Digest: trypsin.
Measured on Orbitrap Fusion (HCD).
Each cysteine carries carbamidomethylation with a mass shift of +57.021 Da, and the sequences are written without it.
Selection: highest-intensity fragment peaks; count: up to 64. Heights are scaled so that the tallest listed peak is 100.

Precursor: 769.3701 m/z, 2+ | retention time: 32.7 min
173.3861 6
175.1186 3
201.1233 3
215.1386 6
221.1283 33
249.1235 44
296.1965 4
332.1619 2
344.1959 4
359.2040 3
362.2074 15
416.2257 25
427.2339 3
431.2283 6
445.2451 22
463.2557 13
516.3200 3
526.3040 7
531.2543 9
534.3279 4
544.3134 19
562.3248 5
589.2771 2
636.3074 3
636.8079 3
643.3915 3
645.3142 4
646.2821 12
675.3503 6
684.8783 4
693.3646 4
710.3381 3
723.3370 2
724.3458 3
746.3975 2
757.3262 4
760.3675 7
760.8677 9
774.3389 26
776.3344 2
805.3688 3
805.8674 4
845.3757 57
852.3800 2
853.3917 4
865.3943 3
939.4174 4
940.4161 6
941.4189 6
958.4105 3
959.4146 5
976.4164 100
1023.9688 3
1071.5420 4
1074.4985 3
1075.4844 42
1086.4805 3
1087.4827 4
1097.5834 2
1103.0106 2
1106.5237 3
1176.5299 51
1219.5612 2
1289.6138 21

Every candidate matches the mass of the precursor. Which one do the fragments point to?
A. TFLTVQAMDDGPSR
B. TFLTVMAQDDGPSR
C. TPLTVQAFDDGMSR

TFLTVMAQDDGPSR, labeled B.

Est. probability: 0.99
Assignments:
175.1186  y1
201.1233  TV internal
215.1386  LT internal
221.1283  a2
249.1235  b2
332.1619  TVM internal
344.1959  b3-H2O
359.2040  y3
362.2074  b3
416.2257  y4
445.2451  b4-H2O
463.2557  b4
531.2543  y5
534.3279  a5
544.3134  b5-H2O
562.3248  b5
636.3074  y12-H2O(2+)
636.8079  y12-H2O(2+) 13C
645.3142  y12(2+)
646.2821  y6
675.3503  b6-H2O
693.3646  b6
710.3381  y13-NH3(2+)
746.3975  b7-H2O
760.3675  precursor-H2O(2+)
760.8677  precursor-H2O(2+) 13C
774.3389  y7
845.3757  y8
958.4105  y9-H2O
976.4164  y9
1075.4844  y10
1176.5299  y11
1289.6138  y12